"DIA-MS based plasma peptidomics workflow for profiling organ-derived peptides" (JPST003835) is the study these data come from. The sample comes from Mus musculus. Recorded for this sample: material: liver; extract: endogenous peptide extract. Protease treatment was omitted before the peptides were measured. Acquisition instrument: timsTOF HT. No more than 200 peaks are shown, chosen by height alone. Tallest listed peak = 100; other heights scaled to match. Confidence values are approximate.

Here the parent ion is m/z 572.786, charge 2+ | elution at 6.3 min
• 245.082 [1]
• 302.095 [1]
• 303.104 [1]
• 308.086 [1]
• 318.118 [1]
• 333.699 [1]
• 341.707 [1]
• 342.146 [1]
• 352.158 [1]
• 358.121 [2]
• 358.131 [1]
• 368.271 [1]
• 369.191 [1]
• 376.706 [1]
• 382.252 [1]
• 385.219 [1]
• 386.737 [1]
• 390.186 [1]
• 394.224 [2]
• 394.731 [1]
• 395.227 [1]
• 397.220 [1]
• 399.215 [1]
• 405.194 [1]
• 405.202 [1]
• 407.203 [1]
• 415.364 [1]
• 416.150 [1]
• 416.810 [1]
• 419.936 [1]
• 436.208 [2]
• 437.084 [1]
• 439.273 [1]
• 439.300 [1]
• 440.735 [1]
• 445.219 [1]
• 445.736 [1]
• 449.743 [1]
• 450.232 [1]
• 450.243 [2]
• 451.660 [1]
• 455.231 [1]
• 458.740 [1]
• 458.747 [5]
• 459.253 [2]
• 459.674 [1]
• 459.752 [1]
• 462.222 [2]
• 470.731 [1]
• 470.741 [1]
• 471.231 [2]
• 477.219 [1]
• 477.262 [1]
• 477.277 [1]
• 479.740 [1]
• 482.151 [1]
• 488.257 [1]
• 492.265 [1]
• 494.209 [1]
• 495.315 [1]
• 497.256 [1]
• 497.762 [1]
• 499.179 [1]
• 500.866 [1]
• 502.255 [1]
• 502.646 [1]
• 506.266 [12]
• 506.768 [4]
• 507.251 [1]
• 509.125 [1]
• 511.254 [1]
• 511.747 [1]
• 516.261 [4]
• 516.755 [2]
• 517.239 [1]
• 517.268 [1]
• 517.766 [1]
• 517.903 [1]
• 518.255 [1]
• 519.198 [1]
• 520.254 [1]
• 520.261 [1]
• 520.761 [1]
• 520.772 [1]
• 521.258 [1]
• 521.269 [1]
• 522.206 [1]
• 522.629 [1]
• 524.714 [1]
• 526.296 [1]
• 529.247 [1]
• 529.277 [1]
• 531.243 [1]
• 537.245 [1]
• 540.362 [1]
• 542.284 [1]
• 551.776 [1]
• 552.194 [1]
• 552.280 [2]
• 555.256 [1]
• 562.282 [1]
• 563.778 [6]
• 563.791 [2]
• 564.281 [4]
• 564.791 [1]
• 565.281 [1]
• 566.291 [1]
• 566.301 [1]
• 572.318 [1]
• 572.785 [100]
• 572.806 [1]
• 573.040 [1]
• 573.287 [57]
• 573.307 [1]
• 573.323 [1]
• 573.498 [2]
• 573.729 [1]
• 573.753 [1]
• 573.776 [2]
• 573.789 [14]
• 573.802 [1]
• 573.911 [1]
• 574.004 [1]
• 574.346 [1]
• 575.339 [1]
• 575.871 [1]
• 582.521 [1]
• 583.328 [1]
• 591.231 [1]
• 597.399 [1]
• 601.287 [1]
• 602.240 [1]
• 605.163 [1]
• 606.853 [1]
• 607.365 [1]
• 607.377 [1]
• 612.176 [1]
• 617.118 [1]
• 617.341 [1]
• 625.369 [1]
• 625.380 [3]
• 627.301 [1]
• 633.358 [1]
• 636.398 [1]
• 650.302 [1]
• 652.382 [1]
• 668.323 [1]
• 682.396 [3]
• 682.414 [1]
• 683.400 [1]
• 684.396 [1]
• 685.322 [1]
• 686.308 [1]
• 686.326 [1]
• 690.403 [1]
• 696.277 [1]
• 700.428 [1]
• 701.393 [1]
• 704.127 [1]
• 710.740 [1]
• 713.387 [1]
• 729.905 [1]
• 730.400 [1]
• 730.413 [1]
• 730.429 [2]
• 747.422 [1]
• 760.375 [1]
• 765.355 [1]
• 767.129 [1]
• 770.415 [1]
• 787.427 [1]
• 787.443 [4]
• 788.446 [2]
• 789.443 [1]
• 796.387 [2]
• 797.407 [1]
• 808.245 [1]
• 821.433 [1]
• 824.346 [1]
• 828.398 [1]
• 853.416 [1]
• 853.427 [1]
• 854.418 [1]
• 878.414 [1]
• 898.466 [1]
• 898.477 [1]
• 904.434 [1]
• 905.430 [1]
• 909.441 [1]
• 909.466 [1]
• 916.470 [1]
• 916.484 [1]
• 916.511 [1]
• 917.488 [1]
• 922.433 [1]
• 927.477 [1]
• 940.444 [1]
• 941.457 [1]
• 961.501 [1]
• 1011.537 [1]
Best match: [Acetyl]-ADEGPRKGSVS (confidence 99%)
Elemental formula: C46H77N15O19; Calculated monoisotopic mass: 1143.5520 Da; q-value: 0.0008; Taxon: Mus musculus; Residues the ladder does not order: none
Identified fragments: 358.12 (b(3)), 385.22 (y(8)-H2O++), 390.19 (b(7)-NH3++), 394.22 (y(8)++), 449.74 (y(9)-H2O++), 450.23 (y(9)-NH3++), 458.75 (y(9)++), 459.25 (y(9)++ isotope), 459.75 (y(9)++ 2nd isotope), 462.22 (b(9)-NH3++), 470.73 (b(9)++), 477.26 (y(5)), 507.25 (y(10)-H2O++), 511.25 (b(10)-H2O++), 511.75 (b(10)-NH3++), 516.26 (y(10)++), 520.26 (b(10)++), 563.78 (precursor-H2O++), 564.28 (precursor-H2O++ isotope), 572.79 (precursor++), 573.29 (precursor++ isotope), 625.38 (int PRKGSV), 633.36 (y(6)), 650.30 (b(6)-H2O), 713.39 (y(7)-NH3), 730.43 (y(7)), 770.42 (y(8)-NH3), 787.44 (y(8)), 788.45 (y(8) isotope), 789.44 (y(8) 2nd isotope), 796.39 (b(7)), 853.42 (b(8)), 854.42 (b(8) isotope), 898.48 (y(9)-H2O), 916.48 (y(9)), 917.49 (y(9) isotope), 922.43 (b(9)-H2O), 940.44 (b(9))